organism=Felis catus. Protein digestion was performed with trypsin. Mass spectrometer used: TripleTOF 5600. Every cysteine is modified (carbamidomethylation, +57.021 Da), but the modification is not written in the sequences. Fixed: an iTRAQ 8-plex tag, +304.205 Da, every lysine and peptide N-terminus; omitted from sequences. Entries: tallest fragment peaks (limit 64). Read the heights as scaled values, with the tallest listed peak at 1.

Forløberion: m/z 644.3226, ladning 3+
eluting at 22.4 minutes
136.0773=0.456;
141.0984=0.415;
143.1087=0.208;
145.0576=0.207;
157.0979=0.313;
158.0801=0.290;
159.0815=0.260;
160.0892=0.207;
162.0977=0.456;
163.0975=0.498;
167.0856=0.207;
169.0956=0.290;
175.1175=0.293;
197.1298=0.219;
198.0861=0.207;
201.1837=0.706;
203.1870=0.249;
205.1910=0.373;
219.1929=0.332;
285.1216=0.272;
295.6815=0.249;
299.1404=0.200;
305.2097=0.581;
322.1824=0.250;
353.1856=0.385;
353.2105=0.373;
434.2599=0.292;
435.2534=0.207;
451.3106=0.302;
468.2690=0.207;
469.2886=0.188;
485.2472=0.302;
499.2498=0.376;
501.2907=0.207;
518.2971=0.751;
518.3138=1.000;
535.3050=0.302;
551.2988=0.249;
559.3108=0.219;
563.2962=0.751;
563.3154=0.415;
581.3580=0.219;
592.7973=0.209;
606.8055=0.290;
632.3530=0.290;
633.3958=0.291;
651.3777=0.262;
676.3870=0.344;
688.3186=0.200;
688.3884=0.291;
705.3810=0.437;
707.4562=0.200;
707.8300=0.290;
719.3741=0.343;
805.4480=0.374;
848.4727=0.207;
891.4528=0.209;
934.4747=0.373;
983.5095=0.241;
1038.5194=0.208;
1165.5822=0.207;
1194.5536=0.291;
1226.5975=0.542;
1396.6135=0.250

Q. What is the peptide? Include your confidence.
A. REDYESQSNPVFR
Chance of being right: 99%

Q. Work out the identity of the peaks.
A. y4 at 518.3138, y10 at 1226.5975, immonium Y at 136.0773, b3 at 705.3810, b5++ at 499.2498, y8 at 934.4747, y6 at 719.3741, y1 at 175.1175, b7-H2O at 1194.5536, b7++ at 606.8055, y5 at 632.3530, y2 at 322.1824, b9-NH3 at 1396.6135, b2++ at 295.6815, y4-NH3 at 501.2907